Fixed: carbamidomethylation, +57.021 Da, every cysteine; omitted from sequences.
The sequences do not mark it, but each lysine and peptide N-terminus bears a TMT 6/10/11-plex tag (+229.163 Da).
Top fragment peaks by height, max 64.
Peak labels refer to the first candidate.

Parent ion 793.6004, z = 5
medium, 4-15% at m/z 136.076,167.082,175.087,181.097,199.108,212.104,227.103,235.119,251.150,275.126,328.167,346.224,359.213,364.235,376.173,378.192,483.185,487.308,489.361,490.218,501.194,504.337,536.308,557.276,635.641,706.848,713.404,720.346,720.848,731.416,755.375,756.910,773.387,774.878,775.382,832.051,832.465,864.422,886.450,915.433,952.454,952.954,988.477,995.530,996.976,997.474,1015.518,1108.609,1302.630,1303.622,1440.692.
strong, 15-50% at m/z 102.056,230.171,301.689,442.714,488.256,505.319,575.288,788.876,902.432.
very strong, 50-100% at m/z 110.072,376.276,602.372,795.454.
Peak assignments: 102.056 E immonium, 110.072 H immonium, 136.076 Y immonium, 181.097 int(PT-H2O), 199.108 int(PT), 212.104 int(PN), 227.103 int(EP), 230.171 intact tag, 235.119 int(HP), 251.150 int(IH), 275.126 int(HH), 301.689 y(3)^2, 359.213 b(1), 364.235 int(IHL), 376.276 y(1), 487.308 y(2)-H2O, 488.256 b(2), 501.194 int(PNSSD), 505.319 y(2), 557.276 b(3)-H2O, 575.288 b(3), 602.372 y(3), 713.404 y(4)-H2O, 720.346 b(11)^2, 720.848 b(11)^2 iso1, 731.416 y(4), 755.375 b(5)-H2O, 773.387 b(5), 788.876 b(12)^2, 832.465 y(5), 902.432 b(6), 952.454 b(15)-H2O^2, 952.954 b(15)-H2O^2 iso1, 995.530 y(6), 996.976 b(16)^2, 997.474 b(16)^2 iso1, 1015.518 b(7), 1108.609 y(7), 1302.630 b(10), 1303.622 b(22)^2
Suggested sequence: EESPTELESAHHPFTAPNSSDIHLLYTEPEK
How sure: very high, 99%
Other candidates: n/a
PTMs: only the fixed ones | Precursor mass error: +1.9 ppm | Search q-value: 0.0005 | Protein's organism: Mus musculus | Order taken from the database: P4-T5, E8-A10, P13-A16, P17-I22, H23-L24

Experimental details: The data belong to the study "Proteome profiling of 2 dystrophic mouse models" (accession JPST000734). The biological material was derived from Mus musculus. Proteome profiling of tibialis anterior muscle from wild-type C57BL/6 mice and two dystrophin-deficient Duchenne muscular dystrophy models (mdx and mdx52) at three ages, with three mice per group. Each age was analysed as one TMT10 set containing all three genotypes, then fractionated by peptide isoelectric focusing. Experimental condition: strain: C57BL/6 background; material: tibialis anterior muscle; health: mixed: healthy and Duchenne muscular dystrophy models; time: 80 weeks of age; multiplexed genotypes: wild type, mdx, mdx52 (3 mice each); fraction: IEF fraction 48. For digestion, trypsin was used. Instrument used: Q Exactive. Fragmentation used: HCD.